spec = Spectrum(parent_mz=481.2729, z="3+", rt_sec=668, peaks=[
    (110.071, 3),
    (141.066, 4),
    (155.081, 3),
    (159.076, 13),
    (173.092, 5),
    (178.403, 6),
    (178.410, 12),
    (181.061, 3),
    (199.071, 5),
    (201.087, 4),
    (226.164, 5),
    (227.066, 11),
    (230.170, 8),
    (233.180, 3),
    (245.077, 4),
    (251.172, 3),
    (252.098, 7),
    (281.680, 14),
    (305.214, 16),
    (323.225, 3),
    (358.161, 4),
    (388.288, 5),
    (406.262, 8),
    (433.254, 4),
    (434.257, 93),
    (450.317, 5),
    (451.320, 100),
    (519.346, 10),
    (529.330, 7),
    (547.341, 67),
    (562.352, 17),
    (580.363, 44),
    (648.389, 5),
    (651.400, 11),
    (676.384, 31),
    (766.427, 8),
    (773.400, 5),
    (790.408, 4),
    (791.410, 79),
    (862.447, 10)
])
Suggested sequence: [TMTpro]-EIEDAEK[TMTpro] - 0.50; [TMTpro]-ELEDAEK[TMTpro] - 0.50
Mass alone cannot separate the I and L versions.
Observed mass: 1440.797 Da
Ions assigned, taking the likeliest candidate: y1 = 451.320, b1 = 434.257, b4 = 791.410, b2 = 547.341, y2 = 580.363, b3 = 676.384, y2-H2O = 562.352, intact tag = 305.214, y2-H2O(2+) = 281.680, ED-H2O internal = 227.066, y3 = 651.400, a2 = 519.346, b5 = 862.447, a1 = 406.262, y4 = 766.427, b2-H2O = 529.330, y1(2+) = 226.164, AE-CO internal = 173.092, a3 = 648.389, b4-H2O = 773.400, ED internal = 245.077, AE internal = 201.087, IED internal = 358.161

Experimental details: The sample originates from Homo sapiens. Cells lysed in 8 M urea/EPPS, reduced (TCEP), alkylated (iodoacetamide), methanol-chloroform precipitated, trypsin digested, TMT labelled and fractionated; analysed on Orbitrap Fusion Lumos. The enzyme used for digestion was trypsin. Spectra were acquired by HCD fragmentation; the instrument was Orbitrap Fusion Lumos.